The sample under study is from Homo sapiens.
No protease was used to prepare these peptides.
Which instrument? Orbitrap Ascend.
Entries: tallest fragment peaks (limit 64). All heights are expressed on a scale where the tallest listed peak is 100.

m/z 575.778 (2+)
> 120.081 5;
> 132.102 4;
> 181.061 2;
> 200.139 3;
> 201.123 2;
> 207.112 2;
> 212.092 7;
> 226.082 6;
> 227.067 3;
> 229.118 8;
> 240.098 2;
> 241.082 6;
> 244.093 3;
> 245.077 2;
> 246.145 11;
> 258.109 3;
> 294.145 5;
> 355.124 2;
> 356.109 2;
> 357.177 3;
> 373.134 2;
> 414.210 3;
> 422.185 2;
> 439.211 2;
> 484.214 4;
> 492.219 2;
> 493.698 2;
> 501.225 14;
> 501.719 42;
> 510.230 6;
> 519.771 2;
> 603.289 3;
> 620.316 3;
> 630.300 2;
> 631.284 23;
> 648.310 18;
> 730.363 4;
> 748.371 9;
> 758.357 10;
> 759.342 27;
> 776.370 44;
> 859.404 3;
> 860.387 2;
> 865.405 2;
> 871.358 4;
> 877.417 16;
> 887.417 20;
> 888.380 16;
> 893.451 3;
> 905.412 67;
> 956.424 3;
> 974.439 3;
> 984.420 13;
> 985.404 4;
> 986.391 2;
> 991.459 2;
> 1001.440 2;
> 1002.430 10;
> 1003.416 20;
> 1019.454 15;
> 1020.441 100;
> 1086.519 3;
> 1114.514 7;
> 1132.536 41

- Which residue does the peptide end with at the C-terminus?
  Leucine or isoleucine, written L/I.

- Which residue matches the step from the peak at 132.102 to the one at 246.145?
  The gap equals 114.043 and corresponds to asparagine (N), which has a residue mass of 114.043.

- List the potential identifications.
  {"QERSFQENI": "99%"}

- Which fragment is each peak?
  132.102 -> y1, 246.145 -> y2, 893.451 -> y7, 258.109 -> b2, 414.210 -> b3, 648.310 -> b5, 776.370 -> b6, 905.412 -> b7, 1019.454 -> b8, 510.230 -> b8(2+), 229.118 -> y2-17, 357.177 -> y3-18, 240.098 -> b2-18, 241.082 -> b2-17, 484.214 -> b4-17, 630.300 -> b5-18, 631.284 -> b5-17, 758.357 -> b6-18, 759.342 -> b6-17, 888.380 -> b7-17, 1001.440 -> b8-18, 1002.430 -> b8-17, 501.225 -> b8-18(2+), 501.719 -> b8-17(2+), 620.316 -> a5, 748.371 -> a6, 877.417 -> a7, 991.459 -> a8, 226.082 -> internal EN-18, 244.093 -> internal EN, 120.081 -> immonium F

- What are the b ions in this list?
  b2, b3, b5, b6, b7 and b8.